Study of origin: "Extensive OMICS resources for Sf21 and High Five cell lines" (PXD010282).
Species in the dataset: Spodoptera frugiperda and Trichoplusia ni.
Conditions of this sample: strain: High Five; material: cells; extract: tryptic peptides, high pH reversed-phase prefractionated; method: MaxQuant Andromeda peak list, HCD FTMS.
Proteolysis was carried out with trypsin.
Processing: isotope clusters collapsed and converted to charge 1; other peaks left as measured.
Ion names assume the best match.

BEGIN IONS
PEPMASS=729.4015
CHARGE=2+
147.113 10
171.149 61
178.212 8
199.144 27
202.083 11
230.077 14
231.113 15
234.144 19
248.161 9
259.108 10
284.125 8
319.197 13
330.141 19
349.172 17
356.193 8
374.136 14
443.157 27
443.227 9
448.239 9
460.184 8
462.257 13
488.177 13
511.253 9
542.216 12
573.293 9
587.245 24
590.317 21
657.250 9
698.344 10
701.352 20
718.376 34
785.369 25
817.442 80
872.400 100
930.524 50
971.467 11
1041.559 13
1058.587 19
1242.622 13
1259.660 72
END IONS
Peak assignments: y1 = 147.113, y2 = 234.144, y3 = 349.172, y4 = 462.257, y5 = 590.317, y6 = 718.376, y7 = 817.442, y8 = 930.524, y9 = 1058.587, y11 = 1259.660, b2 = 199.144, y5-NH3 = 573.293, y6-NH3 = 701.352, y9-NH3 = 1041.559, y11-NH3 = 1242.622, b5-NH3 = 511.253, a2 = 171.149, internal SN = 202.083, internal SNQ = 330.141, internal NQI = 356.193, internal SNQI = 443.227
Match: VVSNQIVQQLDSK 0.99
PTMs: none
Calculated mass: 1456.7886 Da
Cleavages seen: 10 of 12
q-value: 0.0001
Observed mass: 1456.788 Da
Order not fixed by the main ion series: S3-N4